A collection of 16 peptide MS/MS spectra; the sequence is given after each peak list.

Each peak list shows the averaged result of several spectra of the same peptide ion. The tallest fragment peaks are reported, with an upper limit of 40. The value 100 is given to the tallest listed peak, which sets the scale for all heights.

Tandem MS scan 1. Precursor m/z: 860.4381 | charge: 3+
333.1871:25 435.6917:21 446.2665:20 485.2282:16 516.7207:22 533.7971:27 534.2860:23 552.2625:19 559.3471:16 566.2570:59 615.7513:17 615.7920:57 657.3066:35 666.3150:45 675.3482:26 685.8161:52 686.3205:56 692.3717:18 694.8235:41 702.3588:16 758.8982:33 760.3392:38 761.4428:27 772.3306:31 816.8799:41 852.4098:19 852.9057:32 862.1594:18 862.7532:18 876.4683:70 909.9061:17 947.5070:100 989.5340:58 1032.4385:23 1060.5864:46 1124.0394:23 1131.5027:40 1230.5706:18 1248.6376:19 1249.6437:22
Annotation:
  333.1871 y2
  446.2665 y3
  559.3471 y4
  761.4428 y6
  876.4683 y7
  947.5070 y8
  1060.5864 y9
  1248.6376 y11
  675.3482 y12(2+)
  657.3066 b6
  772.3306 b7
  1032.4385 b9
  516.7207 b9(2+)
  1131.5027 b10
  566.2570 b10(2+)
  1230.5706 b11
  615.7920 b11(2+)
  666.3150 b12(2+)
  694.8235 b13(2+)
  760.3392 b14(2+)
  816.8799 b15(2+)
  852.4098 b16(2+)
  909.9061 b17(2+)
  1124.0394 b21(2+)
  685.8161 b13-H2O(2+)
  686.3205 b13-NH3(2+)
  852.9057 b16(2+) 13C
  1249.6437 y11 13C
Peptide call: RPASNMDPYVVTGMIADTTILWK
Probability: 0.99
Other contenders: -
Backbone bonds with an ion: 14 of 22
Protein's organism: Zea mays

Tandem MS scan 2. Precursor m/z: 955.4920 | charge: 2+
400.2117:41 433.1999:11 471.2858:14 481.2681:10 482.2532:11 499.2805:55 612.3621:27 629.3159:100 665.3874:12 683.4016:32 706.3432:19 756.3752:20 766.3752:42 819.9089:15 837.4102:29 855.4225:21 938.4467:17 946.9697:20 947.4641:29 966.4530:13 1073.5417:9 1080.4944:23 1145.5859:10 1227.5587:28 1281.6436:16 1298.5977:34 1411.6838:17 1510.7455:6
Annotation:
  433.1999 y3
  629.3159 y5
  766.3752 y6
  837.4102 y7
  966.4530 y8
  1080.4944 y9
  1227.5587 y10
  1298.5977 y11
  1411.6838 y12
  706.3432 y12(2+)
  1510.7455 y13
  819.9089 y14(2+)
  855.4225 y15(2+)
  400.2117 b4
  499.2805 b5
  612.3621 b6
  683.4016 b7
  1073.5417 b10
  1281.6436 b12
  481.2681 b5-H2O
  482.2532 b5-NH3
  665.3874 b7-H2O
  471.2858 a5
  946.9697 precursor-NH3(2+)
  947.4641 precursor-NH3(2+) 13C
Peptide call: SLAQVIAFNEAHPVEER
Probability: 0.99
Other contenders: -
Backbone bonds with an ion: 12 of 16

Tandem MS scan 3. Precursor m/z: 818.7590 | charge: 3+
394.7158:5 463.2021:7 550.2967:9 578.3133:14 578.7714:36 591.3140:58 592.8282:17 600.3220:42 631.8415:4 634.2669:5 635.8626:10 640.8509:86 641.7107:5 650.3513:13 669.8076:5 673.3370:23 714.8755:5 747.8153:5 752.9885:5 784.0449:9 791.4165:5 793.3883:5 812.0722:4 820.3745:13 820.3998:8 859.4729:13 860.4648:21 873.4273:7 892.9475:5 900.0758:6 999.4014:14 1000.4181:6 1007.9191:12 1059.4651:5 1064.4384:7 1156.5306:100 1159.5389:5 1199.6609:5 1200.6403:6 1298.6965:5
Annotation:
  463.2021 y5
  673.3370 y7
  873.4273 y9
  1059.4651 y11
  1156.5306 y12
  578.7714 y12(2+)
  394.7158 b8(2+)
  859.4729 b9
  1199.6609 b13
  600.3220 b13(2+)
  1298.6965 b14
  791.4165 b17(2+)
  669.8076 y14-H2O(2+)
  591.3140 b13-H2O(2+)
  640.8509 b14-H2O(2+)
Peptide call: RPPPTPAAAPAATVPDAAEPIGDSGK
Probability: 0.90
Other contenders: -
Backbone bonds with an ion: 8 of 25

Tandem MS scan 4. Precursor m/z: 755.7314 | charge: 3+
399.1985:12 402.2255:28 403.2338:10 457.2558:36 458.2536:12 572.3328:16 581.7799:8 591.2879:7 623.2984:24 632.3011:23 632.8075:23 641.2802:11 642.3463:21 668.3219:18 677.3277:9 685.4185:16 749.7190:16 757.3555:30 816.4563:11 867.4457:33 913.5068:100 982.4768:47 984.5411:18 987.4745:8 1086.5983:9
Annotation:
  402.2255 y4
  572.3328 y6
  685.4185 y7
  816.4563 y8
  913.5068 y9
  457.2558 y9(2+)
  984.5411 y10
  642.3463 y13(2+)
  641.2802 b6
  867.4457 b8
  982.4768 b9
  581.7799 b11-H2O(2+)
  632.3011 b12-H2O(2+)
  749.7190 precursor-H2O(3+)
  399.1985 internal PMLG
  403.2338 y4 13C
  632.8075 b12-H2O(2+) 13C
Peptide call: SSIHTDLIDPTTAPMLGIPTGK
Probability: 0.90
Other contenders: -
Backbone bonds with an ion: 9 of 21

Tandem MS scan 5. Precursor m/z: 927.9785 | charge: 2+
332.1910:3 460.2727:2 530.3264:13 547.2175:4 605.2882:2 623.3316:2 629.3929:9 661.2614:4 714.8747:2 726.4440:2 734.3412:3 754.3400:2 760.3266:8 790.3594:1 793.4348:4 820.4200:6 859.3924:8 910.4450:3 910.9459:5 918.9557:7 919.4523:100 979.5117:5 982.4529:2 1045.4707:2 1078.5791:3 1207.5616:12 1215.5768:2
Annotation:
  460.2727 y4
  623.3316 y5
  793.4348 y7
  979.5117 y8
  1078.5791 y9
  714.8747 y12(2+)
  820.4200 y15(2+)
  547.2175 b6-NH3
  661.2614 b7-NH3
  760.3266 b8-NH3
  859.3924 b9-NH3
  1045.4707 b10-NH3
  1215.5768 b12-NH3
  754.3400 b14-NH3(2+)
  918.9557 precursor-H2O(2+)
  919.4523 precursor-NH3(2+)
Peptide call: QSPGGHNVVWGLYEAIK
Probability: 0.90
Other contenders: -
Backbone bonds with an ion: 7 of 16

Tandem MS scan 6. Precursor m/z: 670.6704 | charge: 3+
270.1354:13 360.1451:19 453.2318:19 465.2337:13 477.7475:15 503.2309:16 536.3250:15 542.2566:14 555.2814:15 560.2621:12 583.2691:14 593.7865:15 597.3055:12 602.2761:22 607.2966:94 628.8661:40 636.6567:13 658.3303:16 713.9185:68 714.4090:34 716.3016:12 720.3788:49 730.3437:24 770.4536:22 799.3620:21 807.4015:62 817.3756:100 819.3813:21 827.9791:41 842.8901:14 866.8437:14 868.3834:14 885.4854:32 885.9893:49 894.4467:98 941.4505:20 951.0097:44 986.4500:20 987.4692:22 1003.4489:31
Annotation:
  607.2966 y5
  720.3788 y6
  807.4015 y7
  894.4467 y8
  597.3055 y10(2+)
  583.2691 b6
  730.3437 b7
  817.3756 b8
  1003.4489 b9
  602.2761 b11(2+)
  799.3620 b8-H2O
  555.2814 a6
  360.1451 internal PFD
Peptide call: SIHSSAFSWISSLPFDTK
Probability: 0.90
Other contenders: -
Backbone bonds with an ion: 8 of 17

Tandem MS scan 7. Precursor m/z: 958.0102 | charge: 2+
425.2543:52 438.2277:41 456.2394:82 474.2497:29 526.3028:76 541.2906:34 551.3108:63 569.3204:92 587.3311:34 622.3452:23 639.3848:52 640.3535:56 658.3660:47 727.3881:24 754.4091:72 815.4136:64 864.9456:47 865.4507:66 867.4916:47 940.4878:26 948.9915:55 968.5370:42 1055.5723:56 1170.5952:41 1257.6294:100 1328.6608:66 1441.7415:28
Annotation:
  425.2543 y3
  526.3028 y4
  639.3848 y5
  754.4091 y6
  867.4916 y7
  968.5370 y8
  1055.5723 y9
  1170.5952 y10
  1257.6294 y11
  1328.6608 y12
  1441.7415 y13
  815.4136 y15(2+)
  864.9456 y16(2+)
  474.2497 b5
  587.3311 b6
  658.3660 b7
  456.2394 b5-H2O
  569.3204 b6-H2O
  640.3535 b7-H2O
  727.3881 b8-H2O
  948.9915 precursor-H2O(2+)
  865.4507 y16(2+) 13C
Peptide call: SVVSTLASDSTLDITHIR
Probability: 0.99
Other contenders: -
Backbone bonds with an ion: 13 of 17

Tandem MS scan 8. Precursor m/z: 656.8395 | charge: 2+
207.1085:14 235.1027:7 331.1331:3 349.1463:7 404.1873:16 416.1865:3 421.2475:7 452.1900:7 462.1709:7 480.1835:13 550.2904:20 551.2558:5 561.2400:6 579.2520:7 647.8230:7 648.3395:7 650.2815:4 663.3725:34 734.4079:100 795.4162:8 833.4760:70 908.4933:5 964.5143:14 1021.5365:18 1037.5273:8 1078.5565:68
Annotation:
  421.2475 y3
  550.2904 y4
  663.3725 y5
  734.4079 y6
  833.4760 y7
  964.5143 y8
  1021.5365 y9
  1078.5565 y10
  235.1027 b2
  349.1463 b4
  480.1835 b5
  579.2520 b6
  650.2815 b7
  331.1331 b4-H2O
  462.1709 b5-H2O
  561.2400 b6-H2O
  207.1085 a2
  452.1900 a5
  551.2558 a6
  647.8230 precursor-H2O(2+)
Peptide call: SFGGMVALEFVR
Probability: 0.99
Other contenders: -
Backbone bonds with an ion: 8 of 11

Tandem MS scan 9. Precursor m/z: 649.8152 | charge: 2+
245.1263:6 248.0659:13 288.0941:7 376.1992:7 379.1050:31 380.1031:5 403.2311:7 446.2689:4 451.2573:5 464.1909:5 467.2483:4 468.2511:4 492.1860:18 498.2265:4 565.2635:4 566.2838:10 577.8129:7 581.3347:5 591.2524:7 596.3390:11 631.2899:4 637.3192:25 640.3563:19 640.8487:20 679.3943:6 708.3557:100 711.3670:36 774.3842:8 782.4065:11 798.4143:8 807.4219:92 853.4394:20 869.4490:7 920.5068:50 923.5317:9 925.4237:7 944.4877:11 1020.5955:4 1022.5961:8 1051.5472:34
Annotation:
  451.2573 y3
  566.2838 y4
  637.3192 y5
  708.3557 y6
  807.4219 y7
  920.5068 y8
  1051.5472 y9
  248.0659 b2
  379.1050 b3
  492.1860 b4
  591.2524 b5
  464.1909 a4
  245.1263 internal ML
  380.1031 b3 13C
Peptide call: SC(cam)MLVAADIYR
Probability: 0.99
Other contenders: -
Backbone bonds with an ion: 7 of 10

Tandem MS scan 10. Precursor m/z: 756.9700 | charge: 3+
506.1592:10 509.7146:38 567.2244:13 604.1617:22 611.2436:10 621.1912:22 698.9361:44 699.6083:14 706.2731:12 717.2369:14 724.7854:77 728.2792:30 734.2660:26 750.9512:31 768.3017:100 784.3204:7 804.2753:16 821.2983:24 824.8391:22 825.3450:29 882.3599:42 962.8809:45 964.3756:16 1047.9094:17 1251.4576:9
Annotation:
  784.3204 y6
  509.7146 y8(2+)
  567.2244 y9(2+)
  724.7854 y12(2+)
  768.3017 y13(2+)
  824.8391 y14(2+)
  882.3599 y15(2+)
  1047.9094 y18(2+)
  698.9361 y18(3+)
  506.1592 b5
  621.1912 b6
  734.2660 b7
  821.2983 b8
  1251.4576 b12
  604.1617 b6-NH3
  717.2369 b7-NH3
  804.2753 b8-NH3
  706.2731 a7
  750.9512 precursor-H2O(3+)
  825.3450 y14(2+) 13C
Peptide call: SSGNC(cam)DLSPMSDPHNEFSC(cam)K
Probability: 0.90
Other contenders: -
Backbone bonds with an ion: 8 of 19

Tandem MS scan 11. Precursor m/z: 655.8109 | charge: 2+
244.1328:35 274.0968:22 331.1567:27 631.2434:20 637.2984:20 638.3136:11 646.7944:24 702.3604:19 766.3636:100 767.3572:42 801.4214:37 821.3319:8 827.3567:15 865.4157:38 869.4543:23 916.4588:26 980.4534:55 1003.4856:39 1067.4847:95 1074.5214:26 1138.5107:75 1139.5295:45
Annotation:
  637.2984 y5
  766.3636 y6
  865.4157 y7
  980.4534 y8
  1067.4847 y9
  1138.5107 y10
  244.1328 b3
  331.1567 b4
  702.3604 y6-CH4SO
  801.4214 y7-CH4SO
  916.4588 y8-CH4SO
  1003.4856 y9-CH4SO
  1074.5214 y10-CH4SO
  646.7944 precursor-H2O(2+)
  274.0968 internal ASD
  767.3572 y6 13C
  1139.5295 y10 13C
Peptide call: TAASDVEEM(ox)ITK
Probability: 0.99
Other contenders: -
Backbone bonds with an ion: 6 of 11
Protein's organism: Zea mays

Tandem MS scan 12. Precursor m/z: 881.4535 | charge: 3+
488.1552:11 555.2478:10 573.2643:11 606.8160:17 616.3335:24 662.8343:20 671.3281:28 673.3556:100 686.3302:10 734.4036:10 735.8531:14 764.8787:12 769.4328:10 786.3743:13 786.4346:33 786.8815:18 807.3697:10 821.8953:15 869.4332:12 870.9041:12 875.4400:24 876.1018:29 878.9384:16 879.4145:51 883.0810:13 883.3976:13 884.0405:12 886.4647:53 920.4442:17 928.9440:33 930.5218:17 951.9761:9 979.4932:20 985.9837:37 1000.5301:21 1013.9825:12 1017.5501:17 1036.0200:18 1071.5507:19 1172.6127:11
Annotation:
  616.3335 y5
  673.3556 y6
  786.4346 y7
  1000.5301 y9
  1071.5507 y10
  1172.6127 y11
  878.9384 y16(2+)
  886.4647 b8
  606.8160 b11(2+)
  671.3281 b12(2+)
  735.8531 b13(2+)
  786.3743 b14(2+)
  821.8953 b15(2+)
  879.4145 b16(2+)
  928.9440 b17(2+)
  1013.9825 b19(2+)
  869.4332 b8-NH3
  662.8343 b12-NH3(2+)
  870.9041 b16-NH3(2+)
  920.4442 b17-NH3(2+)
  875.4400 precursor-H2O(3+)
  786.8815 b14(2+) 13C
Peptide call: RPLFGSDLPQTEETADVLGTFHVL
Probability: 0.90
Other contenders: -
Backbone bonds with an ion: 10 of 23

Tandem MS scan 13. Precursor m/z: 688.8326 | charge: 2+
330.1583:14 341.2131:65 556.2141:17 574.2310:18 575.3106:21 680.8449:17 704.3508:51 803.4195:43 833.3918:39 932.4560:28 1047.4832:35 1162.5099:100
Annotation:
  341.2131 y3
  575.3106 y5
  704.3508 y6
  803.4195 y7
  932.4560 y8
  1047.4832 y9
  1162.5099 y10
  330.1583 b3
  574.2310 b5
  556.2141 b5-H2O
Peptide call: TLDDEVESFPPK
Probability: 0.99
Other contenders: -
Backbone bonds with an ion: 7 of 11

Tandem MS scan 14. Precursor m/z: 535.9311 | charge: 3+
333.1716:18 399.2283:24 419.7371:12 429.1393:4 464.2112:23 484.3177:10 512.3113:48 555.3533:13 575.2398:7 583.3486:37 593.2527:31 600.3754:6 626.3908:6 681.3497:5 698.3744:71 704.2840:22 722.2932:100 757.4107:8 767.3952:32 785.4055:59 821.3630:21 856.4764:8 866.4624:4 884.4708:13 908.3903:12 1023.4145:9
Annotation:
  333.1716 y3
  464.2112 y4
  593.2527 y5
  722.2932 y6
  821.3630 y7
  908.3903 y8
  1023.4145 y9
  399.2283 b3
  512.3113 b4
  583.3486 b5
  698.3744 b6
  785.4055 b7
  884.4708 b8
  575.2398 y5-H2O
  704.2840 y6-H2O
  681.3497 b6-NH3
  767.3952 b7-H2O
  866.4624 b8-H2O
  484.3177 a4
  555.3533 a5
  757.4107 a7
  856.4764 a8
Peptide call: RIELADSVEEMGEK
Probability: 0.99
Other contenders: -
Backbone bonds with an ion: 9 of 13
Protein's organism: Zea mays

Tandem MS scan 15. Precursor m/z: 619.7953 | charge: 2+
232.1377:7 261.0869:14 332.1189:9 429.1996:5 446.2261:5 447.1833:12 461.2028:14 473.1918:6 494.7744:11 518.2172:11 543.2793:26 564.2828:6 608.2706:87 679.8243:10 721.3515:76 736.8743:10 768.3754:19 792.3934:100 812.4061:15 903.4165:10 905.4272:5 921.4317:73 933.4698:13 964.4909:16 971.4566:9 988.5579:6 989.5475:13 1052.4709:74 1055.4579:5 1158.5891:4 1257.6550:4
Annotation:
  232.1377 y2
  461.2028 y4
  608.2706 y5
  721.3515 y6
  792.3934 y7
  921.4317 y8
  1052.4709 y9
  447.1833 b4
  518.2172 b5
  903.4165 y8-H2O
  261.0869 internal ME
  332.1189 internal MEA
Peptide call: SVMEALFNDGR
Probability: 0.99
Other contenders: -
Backbone bonds with an ion: 7 of 10

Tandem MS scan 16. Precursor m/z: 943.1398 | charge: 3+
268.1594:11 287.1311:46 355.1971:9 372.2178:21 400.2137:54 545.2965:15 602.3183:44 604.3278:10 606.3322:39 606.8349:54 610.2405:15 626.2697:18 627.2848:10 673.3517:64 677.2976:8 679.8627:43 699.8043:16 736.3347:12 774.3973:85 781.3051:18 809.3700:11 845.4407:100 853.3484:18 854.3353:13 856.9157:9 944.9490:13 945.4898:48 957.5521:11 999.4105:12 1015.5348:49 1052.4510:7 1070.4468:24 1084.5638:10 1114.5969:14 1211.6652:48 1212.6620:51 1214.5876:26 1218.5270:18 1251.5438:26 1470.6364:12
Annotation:
  545.2965 y5
  602.3183 y6
  673.3517 y7
  774.3973 y8
  845.4407 y9
  1015.5348 y11
  1114.5969 y12
  1211.6652 y13
  606.3322 y13(2+)
  679.8627 y14(2+)
  1214.5876 y24(2+)
  287.1311 b4
  400.2137 b5
  1251.5438 b13
  372.2178 a5
  268.1594 internal PVA
  610.2405 internal PEGYY
  606.8349 y13(2+) 13C
  1212.6620 y13 13C
Peptide call: SGAAIPEGYYGNAFAFPVAVATAGDLAAR
Probability: 0.90
Other contenders: -
Backbone bonds with an ion: 12 of 28

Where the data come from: The origin of the sample is Zea mays. The technique used to fragment the peptides was CID.